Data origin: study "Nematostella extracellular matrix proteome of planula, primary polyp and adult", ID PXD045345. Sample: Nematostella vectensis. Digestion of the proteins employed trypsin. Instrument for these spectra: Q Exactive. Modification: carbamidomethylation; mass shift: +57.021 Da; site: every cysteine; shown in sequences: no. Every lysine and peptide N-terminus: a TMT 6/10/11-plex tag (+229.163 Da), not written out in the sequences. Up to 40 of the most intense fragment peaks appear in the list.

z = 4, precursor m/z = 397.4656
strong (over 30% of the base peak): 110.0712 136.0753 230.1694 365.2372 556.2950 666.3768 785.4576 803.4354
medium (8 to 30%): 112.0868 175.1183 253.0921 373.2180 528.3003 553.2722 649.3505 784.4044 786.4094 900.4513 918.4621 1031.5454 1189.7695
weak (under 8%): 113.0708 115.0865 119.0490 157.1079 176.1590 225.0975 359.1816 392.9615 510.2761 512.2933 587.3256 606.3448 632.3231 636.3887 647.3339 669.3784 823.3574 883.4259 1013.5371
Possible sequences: {"YYLDHHRPTR": "99%"}
Formula: C69[13C]4H108N21[15N]O18; Mass error: +1.0 ppm; From protein: Ferric-chelate reductase 1 (NEMVEDRAFT_v1g215272, A7SP71); Measured neutral mass: 1585.833 Da
Fragment annotation:
ion	m/z
y1	175.12
y3	373.22
y5	666.38
y6	803.44
y7	918.46
y8	1031.55
b2	556.30
b3	669.38
b4	784.40
y1-H2O	157.11
y4-NH3	512.29
y5-NH3	649.35
y6-NH3	786.41
y7-H2O	900.45
y8-H2O	1013.54
b8-H2O++	647.33
a1	365.24
a2	528.30
precursor-H2O++++	392.96
int(DH-CO)	225.10
int(DH)	253.09
imm(H)	110.07
imm(R-NH3)	112.09
imm(Y)	136.08
intact tag	230.17